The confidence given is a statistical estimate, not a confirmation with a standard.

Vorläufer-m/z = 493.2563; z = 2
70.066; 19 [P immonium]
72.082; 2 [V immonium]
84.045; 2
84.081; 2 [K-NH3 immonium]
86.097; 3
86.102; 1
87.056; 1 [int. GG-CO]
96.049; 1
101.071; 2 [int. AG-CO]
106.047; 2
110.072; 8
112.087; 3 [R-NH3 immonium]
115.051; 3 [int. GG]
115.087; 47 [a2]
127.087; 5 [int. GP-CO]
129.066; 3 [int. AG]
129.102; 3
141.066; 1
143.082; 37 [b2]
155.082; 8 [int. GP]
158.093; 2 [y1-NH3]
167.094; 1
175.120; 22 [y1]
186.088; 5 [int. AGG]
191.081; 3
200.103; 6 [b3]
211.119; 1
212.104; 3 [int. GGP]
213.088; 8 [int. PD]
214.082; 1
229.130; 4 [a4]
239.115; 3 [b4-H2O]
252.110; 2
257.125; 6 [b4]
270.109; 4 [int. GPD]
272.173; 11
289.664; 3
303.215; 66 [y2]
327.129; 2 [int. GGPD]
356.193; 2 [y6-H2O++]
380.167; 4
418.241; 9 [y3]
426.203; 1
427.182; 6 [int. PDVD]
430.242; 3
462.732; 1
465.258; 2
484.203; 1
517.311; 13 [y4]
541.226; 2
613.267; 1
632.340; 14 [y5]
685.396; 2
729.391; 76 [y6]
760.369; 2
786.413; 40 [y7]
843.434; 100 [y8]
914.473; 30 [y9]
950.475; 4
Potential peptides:
- AAGGPDVDKR (99%)
Mods: none | Molecular formula: C40H68N14O15 | Precursor mass error: -0.8 ppm | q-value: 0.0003 | Measured neutral mass: 984.498 Da | Order not fixed by the main ion series: none

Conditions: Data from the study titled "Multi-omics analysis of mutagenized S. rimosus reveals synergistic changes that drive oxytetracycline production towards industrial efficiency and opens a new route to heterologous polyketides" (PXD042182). In terms of species, the sample is from Streptomyces rimosus subsp. rimosus. Recorded for this sample: material: cells. Proteins were digested with trypsin. Instrument = Q Exactive HF. Fragments with a clear isotope pattern were recalculated as singly charged ions.